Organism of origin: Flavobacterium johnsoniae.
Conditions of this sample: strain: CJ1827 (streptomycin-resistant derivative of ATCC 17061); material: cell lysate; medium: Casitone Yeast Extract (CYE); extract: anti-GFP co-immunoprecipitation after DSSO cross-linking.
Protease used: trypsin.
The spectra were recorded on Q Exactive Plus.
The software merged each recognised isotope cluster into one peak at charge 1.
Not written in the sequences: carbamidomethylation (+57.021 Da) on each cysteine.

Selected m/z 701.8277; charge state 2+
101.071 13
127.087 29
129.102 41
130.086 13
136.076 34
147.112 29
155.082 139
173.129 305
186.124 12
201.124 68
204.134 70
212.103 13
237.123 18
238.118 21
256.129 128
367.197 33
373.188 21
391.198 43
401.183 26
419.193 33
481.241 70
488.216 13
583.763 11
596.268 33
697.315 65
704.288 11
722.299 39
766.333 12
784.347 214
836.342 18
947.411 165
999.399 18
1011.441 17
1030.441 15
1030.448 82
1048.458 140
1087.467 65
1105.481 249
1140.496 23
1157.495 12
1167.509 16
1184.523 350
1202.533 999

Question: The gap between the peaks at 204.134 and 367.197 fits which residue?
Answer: The observed gap, 163.063, agrees with the residue mass of tyrosine (Y), 163.063.

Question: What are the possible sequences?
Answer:
* TVPGTYSTDNYGK (confidence 0.99)

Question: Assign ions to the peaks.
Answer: y1 at 147.112, y2 at 204.134, y3 at 367.197, y4 at 481.241, y5 at 596.268, y6 at 697.315, y7 at 784.347, y8 at 947.411, y9 at 1048.458, y10 at 1105.481, y11 at 1202.533, b2 at 201.124, y1-H2O at 129.102, y1-NH3 at 130.086, y2-H2O at 186.124, y7-H2O at 766.333, y9-H2O at 1030.448, y10-H2O at 1087.467, y11-H2O at 1184.523, a2 at 173.129, int PG-CO at 127.087, int PG at 155.082, int PGT-H2O at 238.118, int PGT at 256.129, int PGTY at 419.193, Y immonium at 136.076

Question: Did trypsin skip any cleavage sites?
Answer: No site was missed.

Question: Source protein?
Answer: Peptidase M61 (BKM63_12700, A0A1J7CIJ7), residues 65 to 77 (not unique: other genes encoding it, 1).

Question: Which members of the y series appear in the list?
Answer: y1, y2, y3, y4, y5, y6, y7, y8, y9, y10 and y11.